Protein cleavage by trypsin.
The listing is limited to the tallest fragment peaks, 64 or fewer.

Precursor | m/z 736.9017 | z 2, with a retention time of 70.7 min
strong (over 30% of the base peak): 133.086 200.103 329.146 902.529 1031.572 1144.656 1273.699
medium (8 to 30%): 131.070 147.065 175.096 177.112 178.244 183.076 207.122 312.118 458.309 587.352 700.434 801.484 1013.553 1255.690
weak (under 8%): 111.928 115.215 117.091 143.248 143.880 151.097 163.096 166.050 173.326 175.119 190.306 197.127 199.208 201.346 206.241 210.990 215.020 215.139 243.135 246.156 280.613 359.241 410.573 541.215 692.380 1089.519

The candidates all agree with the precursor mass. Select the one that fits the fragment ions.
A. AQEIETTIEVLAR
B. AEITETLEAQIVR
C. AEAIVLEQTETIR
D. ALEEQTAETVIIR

A, that is, AQEIETTIEVLAR. Ion types: b and y; matched: 13 for A, 1 for B, 1 for C and 3 for D.

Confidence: 0.99
Annotated peaks: 175.119 y1, 183.076 b2-NH3, 197.127 internal-TI-H2O, 200.103 b2, 215.139 internal-TI, 243.135 internal-EI, 246.156 y2, 312.118 b3-NH3, 329.146 b3, 359.241 y3, 458.309 y4, 587.352 y5, 692.380 y12-H2O++, 700.434 y6, 801.484 y7, 902.529 y8, 1013.553 y9-H2O, 1031.572 y9, 1144.656 y10, 1255.690 y11-H2O, 1273.699 y11